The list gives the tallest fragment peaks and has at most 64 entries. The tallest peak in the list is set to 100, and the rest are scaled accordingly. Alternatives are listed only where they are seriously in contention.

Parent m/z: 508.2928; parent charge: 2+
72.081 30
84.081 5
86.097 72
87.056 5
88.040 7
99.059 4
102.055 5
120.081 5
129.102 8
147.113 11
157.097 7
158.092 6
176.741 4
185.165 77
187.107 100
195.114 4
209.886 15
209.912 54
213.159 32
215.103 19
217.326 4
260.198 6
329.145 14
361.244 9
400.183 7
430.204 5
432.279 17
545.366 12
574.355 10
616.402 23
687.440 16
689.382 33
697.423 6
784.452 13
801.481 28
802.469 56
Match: N(+0.98)VNLNISLK (95%)
Modified residues: deamidation on N1
Chemical formula: C44H78N12O15
Calculated monoisotopic mass: 1014.5710 Da
Mass error: +0.1 ppm
Cleavages seen: 5 of 8
Observed mass: 1014.571 Da
Residues whose order the peaks leave open: N1-V2, N5-S7
Matched peaks: 187.107 a2; 86.097 L/I immonium; 72.081 V immonium; 801.481 y7; 215.103 b2; 687.440 y6; 329.145 b3; 784.452 y7-NH3; 147.113 y1; 574.355 y5; 129.102 y1-H2O; 88.040 a1; 260.198 y2; 87.056 N immonium; 84.081 K-NH3 immonium

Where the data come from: Organism(s): Plasmodium berghei anka. Experimental condition: strain: ANKA; extract: immunoprecipitation (on-bead digest). Instrument for these spectra: Q Exactive HF.